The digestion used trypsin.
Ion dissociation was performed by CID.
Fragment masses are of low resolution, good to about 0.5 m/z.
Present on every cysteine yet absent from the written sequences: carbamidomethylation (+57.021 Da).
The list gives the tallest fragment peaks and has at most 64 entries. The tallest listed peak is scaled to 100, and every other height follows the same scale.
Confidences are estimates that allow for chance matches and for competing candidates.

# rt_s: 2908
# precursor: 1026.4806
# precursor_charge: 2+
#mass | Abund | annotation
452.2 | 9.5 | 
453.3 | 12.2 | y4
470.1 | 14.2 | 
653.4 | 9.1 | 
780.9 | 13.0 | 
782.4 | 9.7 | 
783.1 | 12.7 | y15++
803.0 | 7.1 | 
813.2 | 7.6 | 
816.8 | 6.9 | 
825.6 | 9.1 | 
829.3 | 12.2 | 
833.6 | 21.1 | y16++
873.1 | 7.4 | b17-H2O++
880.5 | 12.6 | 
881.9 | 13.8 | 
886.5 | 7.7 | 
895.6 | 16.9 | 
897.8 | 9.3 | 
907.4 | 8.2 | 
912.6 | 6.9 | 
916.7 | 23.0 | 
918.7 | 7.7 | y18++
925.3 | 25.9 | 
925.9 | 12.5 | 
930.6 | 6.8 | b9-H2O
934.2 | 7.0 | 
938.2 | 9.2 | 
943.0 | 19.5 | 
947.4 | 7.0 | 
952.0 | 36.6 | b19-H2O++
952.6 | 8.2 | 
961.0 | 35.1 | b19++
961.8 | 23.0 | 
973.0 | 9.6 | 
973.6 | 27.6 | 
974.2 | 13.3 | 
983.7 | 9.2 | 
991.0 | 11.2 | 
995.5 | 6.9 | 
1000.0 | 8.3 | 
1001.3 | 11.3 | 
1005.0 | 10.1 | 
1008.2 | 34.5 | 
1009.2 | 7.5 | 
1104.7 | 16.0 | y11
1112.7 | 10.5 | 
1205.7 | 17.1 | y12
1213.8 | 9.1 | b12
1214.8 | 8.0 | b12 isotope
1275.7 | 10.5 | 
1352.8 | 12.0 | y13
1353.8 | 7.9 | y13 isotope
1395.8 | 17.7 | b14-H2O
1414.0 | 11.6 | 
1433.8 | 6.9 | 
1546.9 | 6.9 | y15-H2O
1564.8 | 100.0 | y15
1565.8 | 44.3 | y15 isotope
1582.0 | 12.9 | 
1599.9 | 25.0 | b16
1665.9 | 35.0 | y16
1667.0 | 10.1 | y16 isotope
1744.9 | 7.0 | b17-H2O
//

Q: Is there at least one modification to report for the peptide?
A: No modification to report.

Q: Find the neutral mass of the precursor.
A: Evaluating 2 × (m/z − 1.00728) gives 2050.947 Da.

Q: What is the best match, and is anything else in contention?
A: ESGITPDFTAGHSLGEYSAL, 99%

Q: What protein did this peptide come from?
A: Malonyl CoA-acyl carrier protein transacylase (fabD, P71019), residues 79 to 98.

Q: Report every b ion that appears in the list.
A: b12, b16 and b19.

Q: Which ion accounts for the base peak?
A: m/z 1564.8 is assigned as y15, that is, the last 15 residues (PDFTAGHSLGEYSAL), charge 1+.